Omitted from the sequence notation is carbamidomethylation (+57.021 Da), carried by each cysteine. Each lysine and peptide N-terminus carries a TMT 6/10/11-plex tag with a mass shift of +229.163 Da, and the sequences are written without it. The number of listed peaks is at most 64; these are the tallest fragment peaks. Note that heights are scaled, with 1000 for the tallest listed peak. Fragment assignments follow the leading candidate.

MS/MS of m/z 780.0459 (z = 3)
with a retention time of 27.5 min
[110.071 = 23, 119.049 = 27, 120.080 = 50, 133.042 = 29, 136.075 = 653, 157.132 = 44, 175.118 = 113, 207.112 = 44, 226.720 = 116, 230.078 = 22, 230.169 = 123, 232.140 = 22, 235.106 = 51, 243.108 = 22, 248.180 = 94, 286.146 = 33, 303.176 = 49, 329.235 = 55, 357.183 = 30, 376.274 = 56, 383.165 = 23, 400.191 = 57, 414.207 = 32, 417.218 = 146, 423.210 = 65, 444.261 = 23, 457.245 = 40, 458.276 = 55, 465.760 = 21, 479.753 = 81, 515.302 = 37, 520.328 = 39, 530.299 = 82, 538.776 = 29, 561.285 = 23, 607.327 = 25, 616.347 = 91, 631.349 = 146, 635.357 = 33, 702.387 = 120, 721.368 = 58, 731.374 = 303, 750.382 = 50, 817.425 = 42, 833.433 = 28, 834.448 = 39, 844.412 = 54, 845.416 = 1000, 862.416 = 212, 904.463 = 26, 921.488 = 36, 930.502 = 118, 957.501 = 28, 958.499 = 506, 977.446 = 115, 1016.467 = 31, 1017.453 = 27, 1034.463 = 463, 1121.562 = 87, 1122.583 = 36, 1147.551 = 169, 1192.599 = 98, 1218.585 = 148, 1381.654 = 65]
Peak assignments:
120.080 → imm(F)
136.075 → imm(Y)
230.169 → intact tag
376.274 → y1
444.261 → b2
520.328 → y3
607.327 → b3
635.357 → y4
721.368 → b4
750.382 → y5
817.425 → b5-NH3
834.448 → b5
904.463 → b6-NH3
921.488 → b6
Sequence: DVYNLSFSNTAM[Oxidation]DDGSK
Conf.: very high, 99%
Not ruled out: -
Matched intensity: 19%
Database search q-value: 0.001
Neutral mass: 2337.116 Da
Likely also present: VEGTDNIYALGDCATINQR/3 at m/z 780.38, with y1 175.118, y2 303.176, y3 417.218, b2 458.276, b3 515.302, y4 530.299, b4 616.347, y5 631.349, y6 702.387, b5 731.374, b6 845.416, y7 862.416, b7 958.499, y8 977.446, y9 1034.463, b8 1121.562, y10 1147.551, b9 1192.599, y11 1218.585, y12 1381.654

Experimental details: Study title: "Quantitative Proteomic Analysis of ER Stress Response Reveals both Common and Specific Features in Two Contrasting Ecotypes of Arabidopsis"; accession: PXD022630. The sample derives from Arabidopsis thaliana. Sample details: material: whole seedlings. The peptides come from proteins digested with trypsin. Which instrument and fragmentation? Q Exactive and HCD.